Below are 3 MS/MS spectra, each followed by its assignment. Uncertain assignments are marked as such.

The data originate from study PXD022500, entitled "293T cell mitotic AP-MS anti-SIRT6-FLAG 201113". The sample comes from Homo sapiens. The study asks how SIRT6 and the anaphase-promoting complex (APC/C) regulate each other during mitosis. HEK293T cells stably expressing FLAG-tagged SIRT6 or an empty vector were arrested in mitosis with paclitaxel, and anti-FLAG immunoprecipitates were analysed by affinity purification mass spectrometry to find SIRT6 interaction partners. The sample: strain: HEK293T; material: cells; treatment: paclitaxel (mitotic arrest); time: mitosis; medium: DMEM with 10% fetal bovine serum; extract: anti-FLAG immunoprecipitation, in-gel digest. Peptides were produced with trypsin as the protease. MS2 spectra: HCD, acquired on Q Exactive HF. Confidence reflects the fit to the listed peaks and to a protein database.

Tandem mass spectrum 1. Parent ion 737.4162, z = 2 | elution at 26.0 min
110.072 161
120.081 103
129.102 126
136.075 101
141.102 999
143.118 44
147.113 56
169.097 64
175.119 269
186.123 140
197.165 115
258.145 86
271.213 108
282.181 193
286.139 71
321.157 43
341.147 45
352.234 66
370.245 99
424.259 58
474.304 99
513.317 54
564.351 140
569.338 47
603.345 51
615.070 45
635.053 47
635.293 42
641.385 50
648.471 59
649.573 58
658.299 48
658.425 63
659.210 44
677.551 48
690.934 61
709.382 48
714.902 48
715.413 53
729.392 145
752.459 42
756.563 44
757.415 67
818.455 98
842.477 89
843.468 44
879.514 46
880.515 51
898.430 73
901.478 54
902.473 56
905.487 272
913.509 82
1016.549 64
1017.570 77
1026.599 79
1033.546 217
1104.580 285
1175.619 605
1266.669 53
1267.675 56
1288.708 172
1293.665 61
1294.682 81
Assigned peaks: [(175.119, "y1"), (186.123, "b1"), (271.213, "a2"), (282.181, "b2-NH3"), (352.234, "b3-H2O"), (370.245, "b3"), (424.259, "b4-NH3"), (474.304, "y4"), (569.338, "b5"), (658.425, "y6"), (818.455, "y7"), (905.487, "y8"), (1033.546, "y9"), (1104.580, "y10"), (1175.619, "y11"), (1288.708, "y12")]
Ranking:
1. (+57.02)-KLAAQSC(+57.02)ALSLVR: moderate, 65%
2. K(+57.02)LAAQSC(+57.02)ALSLVR: very low, 25%
The fragments leave the site open.
Neutral mass: 1472.818 Da

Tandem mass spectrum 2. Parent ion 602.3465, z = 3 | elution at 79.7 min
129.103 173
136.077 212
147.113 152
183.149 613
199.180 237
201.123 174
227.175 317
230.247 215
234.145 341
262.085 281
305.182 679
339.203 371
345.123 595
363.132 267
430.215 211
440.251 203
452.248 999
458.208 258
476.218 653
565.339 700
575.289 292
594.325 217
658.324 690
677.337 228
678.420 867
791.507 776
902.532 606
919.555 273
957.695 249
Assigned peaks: [(129.103, "y1-H2O"), (147.113, "y1"), (199.180, "internal LL-CO"), (201.123, "internal VT"), (227.175, "internal LL"), (234.145, "y2"), (262.085, "b2"), (305.182, "y3"), (339.203, "internal PLQ"), (345.123, "b3-H2O"), (363.132, "b3"), (440.251, "internal TPLQ"), (452.248, "y4"), (458.208, "b4-H2O"), (476.218, "b4"), (565.339, "y5"), (575.289, "b5"), (658.324, "b6-H2O"), (678.420, "y6"), (791.507, "y7"), (902.532, "y8-NH3"), (919.555, "y8")]
Ranking:
1. (+57.02)-GM(+15.99)TLVTPLQLLLFASK: high, 90%
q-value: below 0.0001 | Neutral mass: 1804.018 Da | Residues the ladder does not order: G1-M2, T6-L8

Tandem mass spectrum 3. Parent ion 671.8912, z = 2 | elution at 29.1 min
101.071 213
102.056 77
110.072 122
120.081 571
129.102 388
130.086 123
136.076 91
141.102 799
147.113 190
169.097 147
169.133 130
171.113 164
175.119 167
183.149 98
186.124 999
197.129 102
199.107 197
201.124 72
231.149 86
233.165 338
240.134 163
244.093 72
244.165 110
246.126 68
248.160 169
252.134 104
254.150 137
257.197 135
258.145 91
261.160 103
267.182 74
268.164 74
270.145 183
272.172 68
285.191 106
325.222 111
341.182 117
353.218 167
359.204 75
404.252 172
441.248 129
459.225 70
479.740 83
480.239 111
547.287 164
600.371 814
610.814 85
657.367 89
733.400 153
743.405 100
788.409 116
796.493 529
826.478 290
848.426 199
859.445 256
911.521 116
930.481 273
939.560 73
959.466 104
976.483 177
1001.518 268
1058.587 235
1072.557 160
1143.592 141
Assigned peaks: [(120.081, "F immonium"), (129.102, "y1-H2O"), (130.086, "y1-NH3"), (147.113, "y1"), (240.134, "internal GVT-H2O"), (248.160, "y2"), (254.150, "internal PVG"), (257.197, "a2"), (258.145, "internal GVT"), (267.182, "b2-H2O"), (268.164, "b2-NH3"), (285.191, "b2"), (353.218, "internal VPVG"), (404.252, "y4"), (459.225, "internal VFDP"), (547.287, "b4"), (600.371, "y6"), (743.405, "b6"), (796.493, "y8"), (911.521, "y9"), (1058.587, "y10")]
Ranking:
1. K(+57.02)VFDPVPVGVTK: low, 45%
2. (+57.02)-KVFDPVPVGVTK: low, 45%
The fragments leave the site open.
Neutral mass: 1341.768 Da